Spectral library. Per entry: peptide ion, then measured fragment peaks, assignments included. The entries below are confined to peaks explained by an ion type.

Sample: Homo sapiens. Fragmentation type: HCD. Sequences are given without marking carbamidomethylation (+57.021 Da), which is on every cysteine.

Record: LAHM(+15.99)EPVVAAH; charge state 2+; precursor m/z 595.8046
mass: 110.072 | height: 621 | id: immonium H
mass: 138.066 | height: 30 | id: y1-H2O
mass: 156.077 | height: 999 | id: y1
mass: 157.133 | height: 30 | id: a2
mass: 169.134 | height: 37 | id: int PV-CO
mass: 171.149 | height: 80 | id: int VV-CO
mass: 197.129 | height: 38 | id: int PV
mass: 199.144 | height: 31 | id: int VV
mass: 209.104 | height: 113 | id: y2-H2O
mass: 227.114 | height: 275 | id: y2
mass: 285.101 | height: 59 | id: int HM(+15.99)
mass: 296.196 | height: 40 | id: int PVV
mass: 298.151 | height: 172 | id: y3
mass: 304.177 | height: 62 | id: b3-H2O
mass: 322.187 | height: 289 | id: b3
mass: 367.235 | height: 46 | id: int PVVA
mass: 397.219 | height: 93 | id: y4
mass: 405.224 | height: 35 | id: b4-CH4SO
mass: 414.143 | height: 48 | id: int HM(+15.99)E
mass: 438.272 | height: 58 | id: int PVVAA
mass: 447.230 | height: 31 | id: b8^2
mass: 469.222 | height: 69 | id: b4
mass: 471.743 | height: 288 | id: y9-CH4SO^2
mass: 485.181 | height: 36 | id: int AHM(+15.99)E
mass: 503.742 | height: 351 | id: y9^2
mass: 507.261 | height: 46 | id: y10-CH4SO^2
mass: 534.269 | height: 74 | id: b5-CH4SO
mass: 539.263 | height: 85 | id: y10^2
mass: 563.804 | height: 164 | id: prec-CH4SO^2
mass: 593.342 | height: 176 | id: y6
mass: 598.267 | height: 134 | id: b5
mass: 704.375 | height: 84 | id: y7-H2O
mass: 722.384 | height: 86 | id: y7
mass: 730.388 | height: 31 | id: b7-CH4SO
mass: 794.389 | height: 81 | id: b7
mass: 805.421 | height: 132 | id: y8-CH4SO
mass: 829.459 | height: 49 | id: b8-CH4SO
mass: 851.410 | height: 97 | id: y8-H2O
mass: 869.417 | height: 119 | id: y8
mass: 893.456 | height: 81 | id: b8
mass: 900.494 | height: 68 | id: b9-CH4SO
mass: 964.491 | height: 87 | id: b9
mass: 971.531 | height: 115 | id: b10-CH4SO
mass: 1035.529 | height: 128 | id: b10
Reliability: almost certain

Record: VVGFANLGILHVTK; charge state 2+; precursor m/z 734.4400
mass: 110.072 | height: 65 | id: immonium H
mass: 120.081 | height: 312 | id: immonium F
mass: 129.103 | height: 220 | id: y1-H2O
mass: 130.087 | height: 84 | id: y1-NH3
mass: 147.113 | height: 94 | id: y1
mass: 157.098 | height: 86 | id: int VG
mass: 171.149 | height: 893 | id: a2
mass: 177.102 | height: 76 | id: int GF-CO
mass: 199.143 | height: 498 | id: b2
mass: 205.098 | height: 101 | id: int GF
mass: 237.135 | height: 62 | id: int HV
mass: 248.161 | height: 209 | id: y2
mass: 251.150 | height: 51 | id: int LH
mass: 256.165 | height: 378 | id: b3
mass: 276.136 | height: 54 | id: int GFA
mass: 304.166 | height: 50 | id: int VGF
mass: 347.228 | height: 194 | id: y3
mass: 350.219 | height: 43 | id: int LHV
mass: 375.200 | height: 103 | id: int VGFA
mass: 375.240 | height: 188 | id: y7-H2O^2
mass: 484.289 | height: 366 | id: y4
mass: 597.370 | height: 335 | id: y5
mass: 635.370 | height: 243 | id: y12^2
mass: 684.903 | height: 263 | id: y13^2
mass: 710.458 | height: 90 | id: y6
mass: 767.476 | height: 999 | id: y7
mass: 880.561 | height: 272 | id: y8
mass: 994.608 | height: 534 | id: y9
mass: 1065.641 | height: 591 | id: y10
mass: 1269.728 | height: 890 | id: y12
Reliability: almost certain

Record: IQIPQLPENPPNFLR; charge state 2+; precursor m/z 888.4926
mass: 101.071 | height: 90 | id: immonium Q
mass: 120.081 | height: 313 | id: immonium F
mass: 175.120 | height: 237 | id: y1
mass: 183.149 | height: 79 | id: int IP-CO
mass: 198.125 | height: 62 | id: int PQ-CO
mass: 211.145 | height: 101 | id: int IP
mass: 212.103 | height: 29 | id: int NP
mass: 214.156 | height: 81 | id: a2
mass: 225.124 | height: 132 | id: b2-NH3
mass: 226.119 | height: 585 | id: int PQ
mass: 227.102 | height: 28 | id: int PE
mass: 242.150 | height: 857 | id: b2
mass: 339.204 | height: 439 | id: int QIP
mass: 341.146 | height: 45 | id: int PEN
mass: 355.234 | height: 88 | id: b3
mass: 452.287 | height: 75 | id: b4
mass: 542.282 | height: 29 | id: y9^2
mass: 580.346 | height: 59 | id: b5
mass: 711.384 | height: 93 | id: y12^2
mass: 726.393 | height: 29 | id: y6-NH3
mass: 743.421 | height: 268 | id: y6
mass: 857.474 | height: 108 | id: y7
mass: 1083.560 | height: 999 | id: y9
mass: 1196.652 | height: 194 | id: y10
mass: 1324.690 | height: 49 | id: y11
mass: 1421.753 | height: 744 | id: y12
mass: 1534.828 | height: 69 | id: y13
Reliability: almost certain

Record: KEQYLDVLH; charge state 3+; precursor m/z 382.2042
mass: 110.071 | height: 309 | id: immonium H
mass: 136.075 | height: 432 | id: immonium Y
mass: 156.077 | height: 999 | id: y1
mass: 187.107 | height: 117 | id: int DV-CO
mass: 215.102 | height: 78 | id: int DV
mass: 229.118 | height: 13 | id: int LD
mass: 240.097 | height: 29 | id: int EQ-H2O
mass: 240.134 | height: 185 | id: b2-H2O
mass: 241.116 | height: 18 | id: b2-NH3
mass: 251.150 | height: 115 | id: y2-H2O
mass: 258.109 | height: 43 | id: int EQ
mass: 258.144 | height: 118 | id: b2
mass: 264.133 | height: 26 | id: int QY-CO
mass: 269.160 | height: 296 | id: y2
mass: 292.129 | height: 44 | id: int QY
mass: 328.186 | height: 33 | id: int LDV
mass: 368.192 | height: 135 | id: b3-H2O
mass: 368.230 | height: 52 | id: y3
mass: 386.204 | height: 92 | id: b3
mass: 465.245 | height: 34 | id: y4-H2O
mass: 483.255 | height: 317 | id: y4
mass: 521.272 | height: 43 | id: a4
mass: 531.255 | height: 235 | id: b4-H2O
mass: 549.266 | height: 278 | id: b4
mass: 596.342 | height: 22 | id: y5
Reliability: almost certain